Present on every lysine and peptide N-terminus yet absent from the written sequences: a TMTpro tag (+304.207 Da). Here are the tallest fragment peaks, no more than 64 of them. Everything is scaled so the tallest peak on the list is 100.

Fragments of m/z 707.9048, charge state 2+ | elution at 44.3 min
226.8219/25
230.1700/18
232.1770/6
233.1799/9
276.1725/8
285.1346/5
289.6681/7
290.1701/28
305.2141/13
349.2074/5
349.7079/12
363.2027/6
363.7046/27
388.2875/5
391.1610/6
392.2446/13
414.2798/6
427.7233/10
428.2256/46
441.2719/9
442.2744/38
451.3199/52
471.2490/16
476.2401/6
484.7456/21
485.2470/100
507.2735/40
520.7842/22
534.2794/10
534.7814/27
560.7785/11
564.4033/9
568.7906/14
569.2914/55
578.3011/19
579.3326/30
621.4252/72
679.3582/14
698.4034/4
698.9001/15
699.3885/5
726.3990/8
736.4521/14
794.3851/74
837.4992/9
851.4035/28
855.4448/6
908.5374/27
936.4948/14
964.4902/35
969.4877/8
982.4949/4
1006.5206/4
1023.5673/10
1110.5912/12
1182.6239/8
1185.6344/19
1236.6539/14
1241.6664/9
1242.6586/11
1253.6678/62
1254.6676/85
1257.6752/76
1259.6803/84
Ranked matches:
- SDATDGIK 99%
Elemental formula: C48[13C]14H105N11[15N]4O21
Theoretical neutral mass: 1413.7961 Da
Mass error: -0.7 ppm
Protein: DNA topoisomerase 1 (topA, Q6MP96)
Organism: Bdellovibrio bacteriovorus
Peak annotations: intact tag = 305.2141, b1 = 392.2446, y1 = 451.3199, b2 = 507.2735, y2 = 564.4033, y3 = 621.4252, b4 = 679.3582, parent-H2O^2 = 698.9001, parent-NH3^2 = 699.3885, y4 = 736.4521, b5 = 794.3851, y5 = 837.4992, b6 = 851.4035, y6 = 908.5374, a7 = 936.4948, b7 = 964.4902, y7 = 1023.5673

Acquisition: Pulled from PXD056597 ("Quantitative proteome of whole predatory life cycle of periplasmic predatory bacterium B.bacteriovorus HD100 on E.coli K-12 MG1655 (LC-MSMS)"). Material from Bdellovibrio bacteriovorus HD100 was analysed. Conditions of this sample: strain: HD100 and K-12 MG1655; material: cell pellet; genotype: wild type; medium: Ca/HEPES buffer. The protease here was trypsin. The instrument was Orbitrap Fusion Lumos.